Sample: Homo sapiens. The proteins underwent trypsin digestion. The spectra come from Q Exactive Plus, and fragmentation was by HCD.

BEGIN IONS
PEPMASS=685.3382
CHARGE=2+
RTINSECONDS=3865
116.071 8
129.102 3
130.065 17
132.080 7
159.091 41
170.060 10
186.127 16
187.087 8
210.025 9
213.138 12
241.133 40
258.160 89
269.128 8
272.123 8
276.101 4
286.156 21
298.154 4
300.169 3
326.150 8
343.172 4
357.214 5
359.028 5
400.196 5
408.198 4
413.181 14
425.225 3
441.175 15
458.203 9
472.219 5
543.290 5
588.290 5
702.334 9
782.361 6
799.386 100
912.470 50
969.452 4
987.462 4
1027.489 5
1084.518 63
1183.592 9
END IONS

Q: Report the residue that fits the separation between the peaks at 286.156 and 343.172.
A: The match is glycine (G): gap 57.016, residue mass 57.021.

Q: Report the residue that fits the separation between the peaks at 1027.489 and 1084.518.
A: For a gap of 57.029, the match is glycine (G), with residue mass 57.021.

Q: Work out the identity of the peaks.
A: 116.071 is y1, 276.101 is y2, 588.290 is y5, 702.334 is y6, 799.386 is y7, 400.196 is y7^2+, 912.470 is y8, 1027.489 is y9, 1084.518 is y10, 1183.592 is y11, 286.156 is b2, 343.172 is b3, 458.203 is b4, 782.361 is y7-17, 258.160 is a2, 272.123 is int VGD, 425.225 is int PNGR, 159.091 is immonium W

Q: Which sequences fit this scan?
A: WVGDLPNGRVC(cam)P
Assignment confidence: 0.99

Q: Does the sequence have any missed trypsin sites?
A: 1, C-terminal to R9.

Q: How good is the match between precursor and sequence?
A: The m/z should be 685.3377 in theory, so the error is +0.7 ppm.

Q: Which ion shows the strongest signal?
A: The ion observed at m/z 799.386 is y7. It represents the last 7 residues (PNGRVCP), charge 1+.

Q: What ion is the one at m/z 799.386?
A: m/z 799.386, ion y7, the last 7 residues (PNGRVCP), charge 1+.